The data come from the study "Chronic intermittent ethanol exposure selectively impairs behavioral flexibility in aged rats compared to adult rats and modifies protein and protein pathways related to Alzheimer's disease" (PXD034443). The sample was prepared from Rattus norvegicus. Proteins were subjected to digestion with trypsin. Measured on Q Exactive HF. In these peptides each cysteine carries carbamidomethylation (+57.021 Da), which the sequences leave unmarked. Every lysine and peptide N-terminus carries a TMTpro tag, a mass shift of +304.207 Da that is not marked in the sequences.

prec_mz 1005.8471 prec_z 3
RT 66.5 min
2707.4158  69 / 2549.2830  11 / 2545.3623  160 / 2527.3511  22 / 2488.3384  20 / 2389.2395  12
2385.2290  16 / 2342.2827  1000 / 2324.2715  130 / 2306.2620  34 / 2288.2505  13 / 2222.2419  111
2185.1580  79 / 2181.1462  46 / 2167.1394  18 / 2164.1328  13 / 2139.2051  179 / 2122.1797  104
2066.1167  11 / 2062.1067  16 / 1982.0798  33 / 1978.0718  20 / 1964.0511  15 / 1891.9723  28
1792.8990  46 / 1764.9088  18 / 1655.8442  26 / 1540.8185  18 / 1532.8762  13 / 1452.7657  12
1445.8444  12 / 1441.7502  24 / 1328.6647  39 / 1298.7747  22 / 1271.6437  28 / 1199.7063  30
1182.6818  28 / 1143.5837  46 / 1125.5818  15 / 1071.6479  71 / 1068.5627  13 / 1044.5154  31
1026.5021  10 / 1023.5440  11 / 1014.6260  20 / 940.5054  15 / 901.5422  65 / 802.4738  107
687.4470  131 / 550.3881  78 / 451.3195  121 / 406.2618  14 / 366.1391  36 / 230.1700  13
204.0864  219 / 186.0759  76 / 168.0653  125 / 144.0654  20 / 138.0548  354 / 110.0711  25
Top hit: TN[Glycan:HexNAc2Hex2Fuc1]SSFVQGLVDHVK (fairly high)
Calculated mass: 3014.5204 Da
Mass error: -0.3 ppm
Bonds covered: 12 of 13
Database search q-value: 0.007
From protein: Prosaposin (Psap, P10960)
Species: Rattus norvegicus
Explained peaks: {"2342.2827": "Y1", "138.0548": "HexNAc fragment oxonium", "204.0864": "HexNAc oxonium", "2139.2051": "Y0", "2545.3623": "Y2", "687.4470": "y3", "168.0653": "HexNAc-2H2O oxonium", "451.3195": "y1", "802.4738": "y4", "550.3881": "y2", "186.0759": "HexNAc-H2O oxonium", "1071.6479": "y7", "2707.4158": "Y3", "901.5422": "y5", "366.1391": "HexHexNAc oxonium", "1199.7063": "y8", "1182.6818": "y8-NH3", "110.0711": "imm. H", "1298.7747": "y9", "2488.3384": "Y1+Fuc", "1014.6260": "y6", "144.0654": "HexNAc fragment oxonium", "1125.5818": "b8", "940.5054": "b6", "406.2618": "b1", "1532.8762": "y11", "1068.5627": "b7", "1445.8444": "y10", "1452.7657": "b11"}